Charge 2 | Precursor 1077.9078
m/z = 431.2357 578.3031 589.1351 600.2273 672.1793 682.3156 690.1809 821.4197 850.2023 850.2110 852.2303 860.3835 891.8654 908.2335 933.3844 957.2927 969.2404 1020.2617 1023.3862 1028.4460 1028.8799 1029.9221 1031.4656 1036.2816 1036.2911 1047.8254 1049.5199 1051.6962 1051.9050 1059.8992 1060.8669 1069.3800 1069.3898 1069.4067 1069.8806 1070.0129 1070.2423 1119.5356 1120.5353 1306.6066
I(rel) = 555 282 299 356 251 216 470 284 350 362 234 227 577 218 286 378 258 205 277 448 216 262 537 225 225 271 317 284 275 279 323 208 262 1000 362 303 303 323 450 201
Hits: {"EY(+79.97)MDAC(+57.02)GEANNQNFQQR": "probable"}
PTMs: phosphorylation on Y2 and carbamidomethylation on C6
Explained intensity: 33%
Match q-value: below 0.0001
Species: Homo sapiens
Measured neutral mass: 2153.801 Da
Residues the ladder does not order: E1-Y2, M3-A5, G7-E8, A9-N13, Q15-R17
Peak assignments: 891.87 (y15^2); 431.24 (y3); 1031.47 (y8-17); 690.18 (b5); 1120.54 (y9 iso1); 850.21 (b6); 1119.54 (y9); 578.30 (y4); 1069.39 (prec-17^2); 672.18 (b5-18); 1036.28 (b8)

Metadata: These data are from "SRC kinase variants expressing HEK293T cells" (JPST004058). Sample: Homo sapiens. Conditions of this sample: strain: HEK293T; material: cell lysate; extract: TiO2 phosphopeptide enrichment. Cleaved with trypsin.